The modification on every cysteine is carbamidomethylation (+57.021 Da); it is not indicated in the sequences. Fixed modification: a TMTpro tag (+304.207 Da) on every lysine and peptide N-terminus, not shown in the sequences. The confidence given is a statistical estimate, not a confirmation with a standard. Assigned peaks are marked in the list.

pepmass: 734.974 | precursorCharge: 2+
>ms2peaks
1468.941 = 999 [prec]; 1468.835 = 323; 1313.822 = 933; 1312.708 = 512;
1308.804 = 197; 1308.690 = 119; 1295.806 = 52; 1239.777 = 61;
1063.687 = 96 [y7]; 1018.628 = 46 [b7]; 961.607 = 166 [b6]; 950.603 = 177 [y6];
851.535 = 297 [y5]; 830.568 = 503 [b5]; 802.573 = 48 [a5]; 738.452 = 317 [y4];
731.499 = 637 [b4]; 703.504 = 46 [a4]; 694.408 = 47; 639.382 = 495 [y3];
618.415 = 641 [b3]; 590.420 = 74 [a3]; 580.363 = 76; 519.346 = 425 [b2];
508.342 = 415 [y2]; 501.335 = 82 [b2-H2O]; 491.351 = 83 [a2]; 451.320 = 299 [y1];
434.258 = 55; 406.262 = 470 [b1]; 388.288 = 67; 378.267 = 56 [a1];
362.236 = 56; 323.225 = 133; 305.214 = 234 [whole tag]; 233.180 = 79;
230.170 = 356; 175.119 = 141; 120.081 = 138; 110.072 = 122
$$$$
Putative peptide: TIVLVMGK
Est. probability: 99%
Elemental formula: C55[13C]14H123N11[15N]4O16S; Intensity explained: 66%; Bonds covered: 7 of 7; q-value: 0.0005; Protein: Profilin (LOC103054709, A0A9F2WMC7)

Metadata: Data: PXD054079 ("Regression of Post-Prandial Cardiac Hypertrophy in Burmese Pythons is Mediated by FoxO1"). Species sampled: Python bivittatus. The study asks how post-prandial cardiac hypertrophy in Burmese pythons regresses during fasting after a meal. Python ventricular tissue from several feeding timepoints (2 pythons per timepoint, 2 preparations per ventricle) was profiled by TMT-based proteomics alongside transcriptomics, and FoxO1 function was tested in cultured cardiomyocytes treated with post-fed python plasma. The sample: material: heart ventricle tissue; mixed: pooled feeding timepoints (TMT multiplex). Digestion was done with trypsin. Instrument = Q Exactive HF-X. The peak lists were processed by MaxQuant, which moves fragments of known charge to their 1+ m/z.